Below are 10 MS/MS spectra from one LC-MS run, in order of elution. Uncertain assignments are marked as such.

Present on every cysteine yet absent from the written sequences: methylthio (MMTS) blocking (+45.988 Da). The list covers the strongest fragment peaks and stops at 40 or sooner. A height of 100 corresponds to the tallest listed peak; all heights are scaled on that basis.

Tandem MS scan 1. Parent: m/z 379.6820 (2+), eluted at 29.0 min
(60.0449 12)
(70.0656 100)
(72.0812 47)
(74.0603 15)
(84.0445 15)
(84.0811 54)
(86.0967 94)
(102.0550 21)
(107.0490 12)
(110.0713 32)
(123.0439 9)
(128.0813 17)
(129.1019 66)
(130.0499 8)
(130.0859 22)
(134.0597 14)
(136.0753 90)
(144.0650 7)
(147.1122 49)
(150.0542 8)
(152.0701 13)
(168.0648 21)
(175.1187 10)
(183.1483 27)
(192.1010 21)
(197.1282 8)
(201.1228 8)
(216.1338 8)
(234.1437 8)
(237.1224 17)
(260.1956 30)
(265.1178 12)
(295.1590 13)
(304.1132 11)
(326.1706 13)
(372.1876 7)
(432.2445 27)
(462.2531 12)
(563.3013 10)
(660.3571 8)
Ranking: no reliable match

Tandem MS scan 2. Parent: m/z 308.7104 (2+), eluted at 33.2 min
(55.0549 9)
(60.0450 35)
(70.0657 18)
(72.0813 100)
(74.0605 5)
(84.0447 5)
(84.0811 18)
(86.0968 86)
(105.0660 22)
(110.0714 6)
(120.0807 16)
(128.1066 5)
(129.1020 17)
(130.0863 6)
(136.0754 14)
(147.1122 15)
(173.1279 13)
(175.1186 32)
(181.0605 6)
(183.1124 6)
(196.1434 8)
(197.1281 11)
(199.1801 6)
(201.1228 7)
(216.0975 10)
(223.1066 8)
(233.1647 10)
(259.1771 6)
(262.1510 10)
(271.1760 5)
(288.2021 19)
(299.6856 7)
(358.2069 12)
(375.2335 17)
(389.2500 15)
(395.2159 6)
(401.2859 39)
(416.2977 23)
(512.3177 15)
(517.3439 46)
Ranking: unknown

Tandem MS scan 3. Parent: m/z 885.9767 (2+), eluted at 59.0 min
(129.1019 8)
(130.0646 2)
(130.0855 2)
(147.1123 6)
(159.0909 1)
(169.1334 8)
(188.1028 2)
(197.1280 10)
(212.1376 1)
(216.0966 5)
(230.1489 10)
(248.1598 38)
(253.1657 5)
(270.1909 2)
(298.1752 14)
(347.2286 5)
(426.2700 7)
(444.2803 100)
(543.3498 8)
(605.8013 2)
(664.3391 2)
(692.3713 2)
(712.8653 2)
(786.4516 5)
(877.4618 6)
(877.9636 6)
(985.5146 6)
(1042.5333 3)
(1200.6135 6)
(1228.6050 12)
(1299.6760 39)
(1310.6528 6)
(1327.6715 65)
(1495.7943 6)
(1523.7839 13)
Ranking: no reliable match

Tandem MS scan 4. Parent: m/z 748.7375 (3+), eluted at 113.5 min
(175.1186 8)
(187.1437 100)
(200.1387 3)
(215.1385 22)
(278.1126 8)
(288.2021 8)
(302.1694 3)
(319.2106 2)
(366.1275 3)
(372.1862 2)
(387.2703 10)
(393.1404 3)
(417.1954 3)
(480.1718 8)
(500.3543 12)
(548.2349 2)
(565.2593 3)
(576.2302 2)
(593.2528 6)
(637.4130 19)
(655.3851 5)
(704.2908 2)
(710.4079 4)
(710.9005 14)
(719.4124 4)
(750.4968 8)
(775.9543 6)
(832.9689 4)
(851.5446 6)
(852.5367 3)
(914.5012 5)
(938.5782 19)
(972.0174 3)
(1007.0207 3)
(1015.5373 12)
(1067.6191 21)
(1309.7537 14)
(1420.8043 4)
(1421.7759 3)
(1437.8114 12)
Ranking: unassigned

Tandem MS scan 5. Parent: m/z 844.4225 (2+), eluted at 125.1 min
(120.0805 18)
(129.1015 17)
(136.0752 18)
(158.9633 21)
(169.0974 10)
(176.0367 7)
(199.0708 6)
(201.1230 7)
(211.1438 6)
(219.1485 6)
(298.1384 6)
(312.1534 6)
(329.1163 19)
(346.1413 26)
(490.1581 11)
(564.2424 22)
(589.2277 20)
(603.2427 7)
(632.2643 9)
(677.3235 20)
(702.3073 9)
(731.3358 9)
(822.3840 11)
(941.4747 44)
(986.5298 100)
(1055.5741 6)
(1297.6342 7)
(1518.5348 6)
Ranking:
1. KSTDNSHLKLEEMR (60%)
Peak annotations: 564.2424: y4+, 677.3235: y5+, 1055.5741: y8+

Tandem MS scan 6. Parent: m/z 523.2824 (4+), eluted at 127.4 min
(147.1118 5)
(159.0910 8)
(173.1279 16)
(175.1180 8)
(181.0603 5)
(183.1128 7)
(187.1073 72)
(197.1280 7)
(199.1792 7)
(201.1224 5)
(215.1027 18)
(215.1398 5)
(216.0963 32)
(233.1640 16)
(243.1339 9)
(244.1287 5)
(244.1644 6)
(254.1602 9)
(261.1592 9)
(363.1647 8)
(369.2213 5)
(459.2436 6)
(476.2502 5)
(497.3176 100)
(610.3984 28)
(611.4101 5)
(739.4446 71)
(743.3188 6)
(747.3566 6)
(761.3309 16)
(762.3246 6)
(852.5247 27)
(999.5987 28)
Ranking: unidentified

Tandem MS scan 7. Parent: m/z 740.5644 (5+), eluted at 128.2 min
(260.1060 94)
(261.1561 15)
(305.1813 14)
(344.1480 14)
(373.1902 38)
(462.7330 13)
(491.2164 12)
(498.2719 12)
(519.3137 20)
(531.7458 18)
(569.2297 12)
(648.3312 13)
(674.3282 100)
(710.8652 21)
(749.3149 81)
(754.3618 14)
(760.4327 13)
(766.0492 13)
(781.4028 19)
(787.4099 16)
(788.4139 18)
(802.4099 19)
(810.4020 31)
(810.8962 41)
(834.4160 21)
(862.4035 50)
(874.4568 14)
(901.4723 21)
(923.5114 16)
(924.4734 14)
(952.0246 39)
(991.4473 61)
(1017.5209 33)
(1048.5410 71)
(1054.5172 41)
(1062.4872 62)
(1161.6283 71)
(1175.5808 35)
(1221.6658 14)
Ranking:
1. GDREYQLEALTEM[Oxidation]LTGQKPTGPGGAASHLPNAMNK (90%)
Theoretical neutral mass: 3697.7828 Da | Backbone bonds with an ion: 12 of 34 | Source protein: Protein transport protein SEC23 (SEC23, P15303)
Peak annotations: 261.1561: y2+, 462.7330: y8++, 491.2164: int(LTEM[Oxidation]), 531.7458: b9++, 674.3282: y6+, 749.3149: b6+, 787.4099: y7+, 810.4020: y17++, 810.8962: y17++ isotope, 834.4160: a7+, 862.4035: b7+, 874.4568: y18++, 924.4734: y8+, 991.4473: b8+, 1017.5209: y21++, 1062.4872: b9+, 1175.5808: b10+

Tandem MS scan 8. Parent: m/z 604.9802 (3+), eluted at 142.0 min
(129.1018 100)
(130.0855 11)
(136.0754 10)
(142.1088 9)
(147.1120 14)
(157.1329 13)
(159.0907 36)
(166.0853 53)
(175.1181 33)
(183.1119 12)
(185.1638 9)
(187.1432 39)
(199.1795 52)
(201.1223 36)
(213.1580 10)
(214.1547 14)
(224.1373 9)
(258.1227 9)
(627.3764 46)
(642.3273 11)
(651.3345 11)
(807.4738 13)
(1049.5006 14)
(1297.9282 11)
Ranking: unknown

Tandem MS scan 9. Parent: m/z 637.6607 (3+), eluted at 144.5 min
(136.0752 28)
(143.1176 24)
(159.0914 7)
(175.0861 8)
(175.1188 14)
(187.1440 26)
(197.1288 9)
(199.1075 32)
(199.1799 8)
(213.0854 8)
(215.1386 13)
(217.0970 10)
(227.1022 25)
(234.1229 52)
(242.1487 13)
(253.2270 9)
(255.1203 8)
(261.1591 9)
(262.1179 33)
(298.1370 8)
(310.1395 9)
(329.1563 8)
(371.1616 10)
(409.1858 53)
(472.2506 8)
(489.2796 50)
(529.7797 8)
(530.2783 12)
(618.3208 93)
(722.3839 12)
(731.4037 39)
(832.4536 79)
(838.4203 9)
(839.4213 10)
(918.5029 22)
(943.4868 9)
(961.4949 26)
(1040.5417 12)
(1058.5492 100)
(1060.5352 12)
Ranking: none found
Part of the spectrum fits: NFFLQTTPETLESNLR, 3+, precursor 637.33. Ions: 175.1188: y1+, 262.1179: b2+, 409.1858: b3+, 489.2796: y4+, 618.3208: y5+, 731.4037: y6+, 832.4536: y7+, 961.4949: y8+, 1058.5492: y9+

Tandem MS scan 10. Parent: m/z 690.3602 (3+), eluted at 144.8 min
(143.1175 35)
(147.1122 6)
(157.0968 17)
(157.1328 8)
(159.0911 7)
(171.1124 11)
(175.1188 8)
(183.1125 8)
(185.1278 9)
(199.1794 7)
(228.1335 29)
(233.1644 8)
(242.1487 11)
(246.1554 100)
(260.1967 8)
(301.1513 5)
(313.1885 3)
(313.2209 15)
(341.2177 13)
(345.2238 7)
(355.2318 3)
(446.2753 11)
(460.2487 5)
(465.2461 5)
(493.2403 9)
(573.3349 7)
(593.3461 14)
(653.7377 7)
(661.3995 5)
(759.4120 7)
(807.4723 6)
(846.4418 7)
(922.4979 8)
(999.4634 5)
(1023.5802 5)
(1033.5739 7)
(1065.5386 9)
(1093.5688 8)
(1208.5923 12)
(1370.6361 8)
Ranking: unknown

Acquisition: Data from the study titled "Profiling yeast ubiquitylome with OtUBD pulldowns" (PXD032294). The sample comes from Saccharomyces cerevisiae. enzyme=trypsin. The instrument used was Q Exactive.